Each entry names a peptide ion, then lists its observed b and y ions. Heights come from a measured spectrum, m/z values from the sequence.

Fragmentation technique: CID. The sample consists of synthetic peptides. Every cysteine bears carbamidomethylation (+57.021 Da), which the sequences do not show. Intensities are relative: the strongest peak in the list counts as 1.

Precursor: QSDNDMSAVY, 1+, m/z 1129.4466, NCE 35
331.125 (0.003) <b3>
352.187 (0.001) <y3>
439.219 (0.004) <y4>
445.168 (0.018) <b4>
560.195 (0.069) <b5>
570.259 (0.020) <y5>
685.286 (0.033) <y6>
691.235 (0.074) <b6>
778.267 (0.066) <b7>
799.329 (0.094) <y7>
849.304 (0.240) <b8>
914.356 (0.115) <y8>
948.373 (1.000) <b9>
1001.388 (0.007) <y9>

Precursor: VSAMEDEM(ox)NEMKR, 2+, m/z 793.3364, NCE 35
258.145 (0.066) <b3>
303.214 (0.060) <y2>
389.185 (0.060) <b4>
434.254 (0.089) <y3>
477.213 (0.056) <y7 2+>
518.228 (0.097) <b5>
534.726 (0.190) <y8 2+>
563.297 (0.120) <y4>
599.247 (0.095) <y9 2+>
633.255 (0.404) <b6>
664.768 (0.693) <y10 2+>
677.340 (0.207) <y5>
700.286 (1.000) <y11 2+>
706.281 (0.064) <b12 2+>
743.802 (0.726) <y12 2+>
762.297 (0.589) <b7>
824.375 (0.260) <y6>
909.333 (0.056) <b8>
953.418 (0.581) <y7>
1023.376 (0.044) <b9>
1068.445 (0.427) <y8>
1152.418 (0.042) <b10>
1197.487 (0.316) <y9>
1283.459 (0.033) <b11>
1328.528 (0.109) <y10>
1399.565 (0.028) <y11>
1411.554 (0.076) <b12>

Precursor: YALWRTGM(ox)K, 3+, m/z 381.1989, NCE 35
147.113 (0.012) <y1>
176.088 (0.001) <y3 2+>
235.108 (0.228) <b2>
294.148 (0.003) <y2>
304.663 (0.021) <y5 2+>
345.690 (0.015) <b5 2+>
348.192 (0.021) <b3>
351.170 (0.017) <y3>
397.703 (0.189) <y6 2+>
424.724 (0.002) <b7 2+>
452.217 (0.019) <y4>
454.245 (1.000) <y7 2+>
489.763 (0.368) <y8 2+>
498.242 (0.042) <b8 2+>
534.271 (0.003) <b4>
608.318 (0.002) <y5>
690.372 (0.001) <b5>
794.398 (0.002) <y6>
848.441 (0.001) <b7>

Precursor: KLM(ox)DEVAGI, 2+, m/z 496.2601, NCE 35
189.123 (0.396) <y2>
242.186 (0.039) <b2>
260.160 (0.298) <y3>
317.149 (0.001) <b5 2+>
359.229 (0.113) <y4>
366.683 (0.009) <b6 2+>
389.222 (0.180) <b3>
402.202 (0.039) <b7 2+>
430.713 (0.273) <b8 2+>
504.249 (0.021) <b4>
603.298 (0.148) <y6>
633.291 (0.120) <b5>
732.360 (0.678) <b6>
750.334 (0.027) <y7>
803.397 (1.000) <b7>
860.418 (0.620) <b8>
863.418 (0.006) <y8>

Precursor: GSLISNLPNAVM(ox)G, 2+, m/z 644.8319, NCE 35
223.075 (0.079) <y2>
258.145 (0.050) <b3>
322.143 (0.044) <y3>
371.229 (0.161) <b4>
393.180 (0.031) <y4>
458.261 (0.029) <b5>
507.223 (0.044) <y5>
572.304 (0.159) <b6>
604.276 (1.000) <y6>
685.388 (0.423) <b7>
717.360 (0.261) <y7>
782.441 (0.013) <b8>
831.403 (0.058) <y8>
896.484 (0.040) <b9>
918.435 (0.551) <y9>
967.521 (0.061) <b10>
1031.519 (0.042) <y10>
1066.589 (0.187) <b11>

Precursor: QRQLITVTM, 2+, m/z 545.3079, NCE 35
251.106 (0.563) <y2>
263.658 (0.002) <b4 2+>
285.167 (0.010) <b2>
320.200 (0.011) <b5 2+>
350.174 (0.076) <y3>
370.724 (0.037) <b6 2+>
413.226 (0.061) <b3>
420.259 (0.158) <b7 2+>
451.222 (0.353) <y4>
470.782 (1.000) <b8 2+>
481.279 (0.038) <y8 2+>
526.310 (0.091) <b4>
564.306 (0.054) <y5>
639.394 (0.565) <b5>
677.390 (0.023) <y6>
740.441 (0.153) <b6>
805.449 (0.011) <y7>
839.510 (0.768) <b7>
940.557 (0.119) <b8>
961.550 (0.001) <y8>

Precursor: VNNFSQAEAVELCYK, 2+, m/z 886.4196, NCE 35
310.176 (0.072) <y2>
328.162 (0.040) <b3>
470.207 (0.355) <y3>
475.230 (0.118) <b4>
506.244 (0.002) <y8 2+>
562.262 (0.032) <b5>
583.291 (0.410) <y4>
605.792 (0.008) <y10 2+>
649.308 (0.005) <y11 2+>
690.321 (0.107) <b6>
712.333 (1.000) <y5>
761.358 (0.114) <b7>
779.864 (0.143) <y13 2+>
811.402 (0.388) <y6>
836.885 (0.073) <y14 2+>
882.439 (0.005) <y7>
961.437 (0.131) <b9>
1011.482 (0.519) <y8>
1060.506 (0.395) <b10>
1082.519 (0.530) <y9>
1189.548 (0.170) <b11>
1210.577 (0.228) <y10>
1297.609 (0.690) <y11>
1302.632 (0.185) <b12>
1444.678 (0.159) <y12>
1462.663 (0.078) <b13>
1558.721 (0.053) <y13>
1625.726 (0.048) <b14>
1672.764 (0.001) <y14>